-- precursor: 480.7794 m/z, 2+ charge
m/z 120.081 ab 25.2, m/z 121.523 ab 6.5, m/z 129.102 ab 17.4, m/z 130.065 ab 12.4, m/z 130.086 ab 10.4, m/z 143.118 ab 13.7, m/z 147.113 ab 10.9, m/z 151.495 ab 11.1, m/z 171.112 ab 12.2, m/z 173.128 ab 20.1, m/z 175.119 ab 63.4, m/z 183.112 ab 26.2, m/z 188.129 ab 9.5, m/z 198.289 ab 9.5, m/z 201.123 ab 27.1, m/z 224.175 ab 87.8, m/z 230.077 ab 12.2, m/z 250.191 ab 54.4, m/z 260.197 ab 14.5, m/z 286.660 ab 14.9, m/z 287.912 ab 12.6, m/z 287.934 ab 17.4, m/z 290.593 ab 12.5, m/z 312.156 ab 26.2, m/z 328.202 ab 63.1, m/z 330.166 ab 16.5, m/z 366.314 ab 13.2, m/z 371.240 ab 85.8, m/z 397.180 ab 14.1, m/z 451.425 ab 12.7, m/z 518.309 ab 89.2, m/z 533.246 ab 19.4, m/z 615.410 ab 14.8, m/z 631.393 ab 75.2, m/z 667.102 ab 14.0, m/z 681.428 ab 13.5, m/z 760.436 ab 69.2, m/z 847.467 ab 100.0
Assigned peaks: imm F at 120.081; a2 at 173.128; y1 at 175.119; b2-18 at 183.112; b2 at 201.123; b3-18 at 312.156; b3 at 330.166; y3 at 371.240; y4 at 518.309; y5 at 631.393; y6 at 760.436; y7 at 847.467
Candidate: LSELFPVR
Match confidence: very strong
Modifications: none | Elemental formula: C45H73N11O12 | Theoretical neutral mass: 959.5440 Da | Explained intensity: 55% | Cleavages seen: 6 of 7 | Protein match: Aldehyde dehydrogenase (THSYN_18120, A0A2K8UAR1) | Location: 66-73 | Order taken from the database: P6-V7

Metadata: Material from Candidatus Thiodictyon syntrophicum str. Cad16 was analysed. Conditions of this sample: strain: Cad16T; genome: GCA_002813775.1; material: cells from in situ dialysis bag culture; medium: autotrophic Pfennig's medium II; setting: Lake Cadagno chemocline, in situ. The digestion used trypsin. The instrument in this experiment was Q Exactive; ions were fragmented by HCD.